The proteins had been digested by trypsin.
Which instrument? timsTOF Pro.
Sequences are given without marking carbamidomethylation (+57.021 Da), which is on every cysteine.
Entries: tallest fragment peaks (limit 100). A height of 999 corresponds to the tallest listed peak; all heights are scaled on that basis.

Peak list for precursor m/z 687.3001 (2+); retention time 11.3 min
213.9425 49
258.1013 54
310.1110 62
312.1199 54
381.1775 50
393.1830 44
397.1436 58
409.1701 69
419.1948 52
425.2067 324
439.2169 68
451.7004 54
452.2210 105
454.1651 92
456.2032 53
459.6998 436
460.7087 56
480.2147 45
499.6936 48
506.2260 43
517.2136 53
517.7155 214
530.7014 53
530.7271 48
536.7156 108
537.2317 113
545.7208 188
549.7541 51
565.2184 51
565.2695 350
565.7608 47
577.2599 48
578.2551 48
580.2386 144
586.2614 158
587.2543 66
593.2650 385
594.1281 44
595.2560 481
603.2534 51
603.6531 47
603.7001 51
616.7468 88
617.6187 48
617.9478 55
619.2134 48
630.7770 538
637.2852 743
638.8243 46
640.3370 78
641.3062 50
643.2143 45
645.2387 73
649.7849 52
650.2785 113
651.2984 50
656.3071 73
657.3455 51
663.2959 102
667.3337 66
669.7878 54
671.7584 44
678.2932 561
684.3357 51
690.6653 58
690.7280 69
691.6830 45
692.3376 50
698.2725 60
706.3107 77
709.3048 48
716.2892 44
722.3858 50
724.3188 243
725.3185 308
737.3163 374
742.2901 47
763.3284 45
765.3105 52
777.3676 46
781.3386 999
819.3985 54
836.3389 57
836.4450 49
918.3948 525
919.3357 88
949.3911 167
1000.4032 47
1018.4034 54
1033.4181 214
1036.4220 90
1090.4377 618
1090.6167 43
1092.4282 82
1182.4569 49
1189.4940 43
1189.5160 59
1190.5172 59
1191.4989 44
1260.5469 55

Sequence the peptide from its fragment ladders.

Precursor at m/z 687.3001 and 2+, hence neutral mass 1372.586 Da.

y series, reading in from the C-terminus, initial value water plus a proton (19.018):
y(n) 425.2067: +406.1889 = an unresolved gap
y(n) 637.2852: +212.0785 = tentatively D + P, order unknown
y(n) 724.3188: +87.0336 = S
y(n) 781.3386: +57.0198 = G
y(n) 918.3948: +137.0562 = H
y(n) 1033.4181: +115.0233 = D
y(n) 1090.4377: +57.0196 = G
y(n) 1189.5160: +99.0783 = V
y(n) 1260.5469: +71.0309 = A
MH+ exceeds the last y ion by 113.05, corresponding to A with the terminal +42.01

Reading the b ions from the N-terminus, with a proton (1.007) as the start:
b(n) 456.2032: +455.1959 = an unresolved gap
b(n) 593.2650: +137.0618 = H
b(n) 650.2785: +57.0135 = G
b(n) 737.3163: +87.0378 = S
b(n) 949.3911: +212.0748 = tentatively D + P, order unknown
b(n) 1036.4220: +87.0309 = S
MH+ minus water minus the last b ion: 319.16 = tentatively R + Y, order unknown

So far the sequence reads (ac)-AAVGDHGS[gap 212.0748]S[gap 319.16], with masses in place of the unread parts.

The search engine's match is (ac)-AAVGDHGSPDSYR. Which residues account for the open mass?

- PD: calculated 212.080, observed 212.0748
- YR: calculated 319.164, observed 319.16
Calculated mass 1372.601 Da; observed 1372.586 Da.

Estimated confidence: near certain
Assigned peaks:
425.2067 → y3
637.2852 → y5
724.3188 → y6
781.3386 → y7
918.3948 → y8
459.6998 → y8++
1033.4181 → y9
517.2136 → y9++
1090.4377 → y10
545.7208 → y10++
1189.5160 → y11
595.2560 → y11++
1260.5469 → y12
630.7770 → y12++
456.2032 → b5
593.2650 → b6
650.2785 → b7
737.3163 → b8
949.3911 → b10
1036.4220 → b11
706.3107 → y6-H2O
763.3284 → y7-H2O
536.7156 → y10-H2O++
586.2614 → y11-H2O++
1018.4034 → b11-H2O
565.2695 → a6
678.2932 → prec-H2O++
310.1110 → internal GDH
397.1436 → internal DHGS
1190.5172 → y11 M+1